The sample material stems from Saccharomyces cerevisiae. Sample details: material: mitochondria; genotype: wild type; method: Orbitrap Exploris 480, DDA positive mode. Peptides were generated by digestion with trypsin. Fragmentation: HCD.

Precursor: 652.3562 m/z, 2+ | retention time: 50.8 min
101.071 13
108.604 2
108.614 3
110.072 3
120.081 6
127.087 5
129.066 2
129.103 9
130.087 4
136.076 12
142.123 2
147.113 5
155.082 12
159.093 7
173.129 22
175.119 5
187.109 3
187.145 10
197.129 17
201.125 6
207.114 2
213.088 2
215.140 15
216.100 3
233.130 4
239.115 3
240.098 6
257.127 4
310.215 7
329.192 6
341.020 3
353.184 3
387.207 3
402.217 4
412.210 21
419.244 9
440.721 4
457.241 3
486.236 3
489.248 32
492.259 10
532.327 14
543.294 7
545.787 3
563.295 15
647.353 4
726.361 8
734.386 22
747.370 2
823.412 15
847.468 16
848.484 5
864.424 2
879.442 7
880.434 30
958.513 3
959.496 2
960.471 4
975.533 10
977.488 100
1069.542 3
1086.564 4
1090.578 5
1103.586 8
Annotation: 101.071 = imm Q; 120.081 = imm F; 173.129 = a2; 175.119 = y1; 201.125 = b2; 402.217 = y3-NH3; 419.244 = y3; 457.241 = b4; 532.327 = y4; 543.294 = y9-H2O^2; 647.353 = y5; 734.386 = y6; 847.468 = y7; 958.513 = y8-NH3; 975.533 = y8; 1086.564 = y9-NH3; 1103.586 = y9
Assignment: TVQQISDLPFR [99%]
Mods: none | Theoretical neutral mass: 1302.6932 Da | Precursor mass error: +3.6 ppm | Backbone bonds with an ion: 8 of 10 | Protein: Mitochondrial import inner membrane translocase subunit TIM22 (TIM22, Q12328) | Position in protein: 98-108 | Organism: Saccharomyces cerevisiae | Neutral mass: 1302.698 Da